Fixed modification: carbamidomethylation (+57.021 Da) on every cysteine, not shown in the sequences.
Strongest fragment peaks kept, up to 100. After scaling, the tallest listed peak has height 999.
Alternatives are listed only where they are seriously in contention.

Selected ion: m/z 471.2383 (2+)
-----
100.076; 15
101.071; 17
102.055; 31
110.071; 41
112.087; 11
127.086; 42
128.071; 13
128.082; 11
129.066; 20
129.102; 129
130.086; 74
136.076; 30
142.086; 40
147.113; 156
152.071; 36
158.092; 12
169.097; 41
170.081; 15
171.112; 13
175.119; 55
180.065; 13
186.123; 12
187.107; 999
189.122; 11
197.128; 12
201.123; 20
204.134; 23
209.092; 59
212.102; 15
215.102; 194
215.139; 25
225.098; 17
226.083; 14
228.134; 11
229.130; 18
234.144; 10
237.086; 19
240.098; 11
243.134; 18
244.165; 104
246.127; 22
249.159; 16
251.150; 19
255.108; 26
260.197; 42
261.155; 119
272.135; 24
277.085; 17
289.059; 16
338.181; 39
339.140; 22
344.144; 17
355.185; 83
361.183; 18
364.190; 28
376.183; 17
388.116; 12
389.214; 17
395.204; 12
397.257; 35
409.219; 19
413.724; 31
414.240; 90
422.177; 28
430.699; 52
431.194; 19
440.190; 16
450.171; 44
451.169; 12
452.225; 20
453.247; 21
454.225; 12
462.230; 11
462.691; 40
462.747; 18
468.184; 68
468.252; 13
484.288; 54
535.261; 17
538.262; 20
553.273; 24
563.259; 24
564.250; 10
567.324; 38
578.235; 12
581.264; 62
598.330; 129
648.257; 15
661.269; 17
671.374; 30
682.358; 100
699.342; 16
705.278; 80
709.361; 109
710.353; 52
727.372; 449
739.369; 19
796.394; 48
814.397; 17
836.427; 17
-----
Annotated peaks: 147.113 y1 | 260.197 y2 | 397.257 y3 | 484.288 y4 | 598.330 y5 | 727.372 y6 | 364.190 y6++ | 413.724 y7++ | 215.102 b2 | 344.144 b3 | 129.102 y1-H2O | 130.086 y1-NH3 | 709.361 y6-H2O | 355.185 y6-H2O++ | 187.107 a2 | 462.230 parent-H2O++ | 225.098 int SH | 251.150 int HI | 338.181 int SHI | 339.140 int NSH | 452.225 int NSHI | 468.184 int ENSH | 102.055 imm E | 110.071 imm H
Top hit: DVENSHIK
ID confidence: 99%
Also possible: none in contention
Theoretical neutral mass: 940.4614 Da; Share of listed intensity explained: 57%; Bonds covered: 7 of 7; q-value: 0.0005; Observed mass: 940.462 Da; Residues the ladder does not order: none
Probable second peptide in the scan: DRPVVDGGK [z=2] - 204.134 y2 | 261.155 y3 | 272.135 b2 | 376.183 y4 | 567.324 b5 | 671.374 y7 | 739.369 b7 | 796.394 b8

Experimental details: In terms of species, the sample is from Marchantia polymorpha. Sample conditions: run type: fraction series; material: thallus with rhizoids; pooled conditions: Tak-1, Tak-2, Mpfer-1, Mpmri-1; extract: strong cation exchange fractionation; fraction: SCX fraction 5. The protease used was trypsin. For these measurements the instrument was Q Exactive Plus and fragmentation was done by HCD.